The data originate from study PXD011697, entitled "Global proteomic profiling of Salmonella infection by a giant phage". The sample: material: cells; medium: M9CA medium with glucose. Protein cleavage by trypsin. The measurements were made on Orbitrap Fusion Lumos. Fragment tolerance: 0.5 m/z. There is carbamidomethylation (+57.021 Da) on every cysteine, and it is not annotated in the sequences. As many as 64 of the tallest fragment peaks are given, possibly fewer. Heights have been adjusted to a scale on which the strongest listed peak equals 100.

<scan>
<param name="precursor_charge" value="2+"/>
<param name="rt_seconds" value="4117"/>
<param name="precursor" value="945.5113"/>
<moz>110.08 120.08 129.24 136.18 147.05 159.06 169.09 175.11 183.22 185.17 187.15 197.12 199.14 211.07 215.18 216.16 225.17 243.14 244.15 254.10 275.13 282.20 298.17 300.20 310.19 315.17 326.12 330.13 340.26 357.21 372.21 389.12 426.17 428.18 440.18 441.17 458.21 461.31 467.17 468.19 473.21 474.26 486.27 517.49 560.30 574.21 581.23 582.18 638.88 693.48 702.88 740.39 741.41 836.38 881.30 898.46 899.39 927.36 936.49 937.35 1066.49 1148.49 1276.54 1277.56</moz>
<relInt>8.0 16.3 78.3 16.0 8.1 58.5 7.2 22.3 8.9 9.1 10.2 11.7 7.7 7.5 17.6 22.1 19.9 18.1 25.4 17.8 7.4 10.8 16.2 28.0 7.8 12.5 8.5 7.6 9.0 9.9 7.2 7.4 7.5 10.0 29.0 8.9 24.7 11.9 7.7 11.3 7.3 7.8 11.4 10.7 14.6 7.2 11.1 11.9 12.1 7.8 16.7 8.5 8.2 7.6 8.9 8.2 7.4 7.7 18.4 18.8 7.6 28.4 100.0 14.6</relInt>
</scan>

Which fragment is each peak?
{"147.05": "y1+", "473.21": "y4+", "560.30": "y5+", "836.38": "y7+", "937.35": "y8+", "1066.49": "y9+", "1276.54": "y11+", "638.88": "y11++", "702.88": "y12++", "243.14": "b2+", "300.20": "b3+", "486.27": "b4+", "129.24": "y1-H2O+", "225.17": "b2-H2O+", "282.20": "b3-H2O+", "468.19": "b4-H2O+", "693.48": "b6-H2O+", "215.18": "a2+", "458.21": "a4+", "120.08": "F immonium", "159.06": "W immonium", "1277.56": "y11+ isotope"}

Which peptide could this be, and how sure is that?
ELGWKPLETFESGIRK (99%)

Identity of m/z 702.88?
The m/z 702.88 peak is y12++, meaning the last 12 residues (KPLETFESGIRK), charge 2+.

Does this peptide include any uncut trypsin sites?
Missed cleavages: 1; C-terminal to R15.

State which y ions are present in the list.
y1, y4, y5, y7, y8, y9, y11 and y12.

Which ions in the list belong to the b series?
b2, b3 and b4.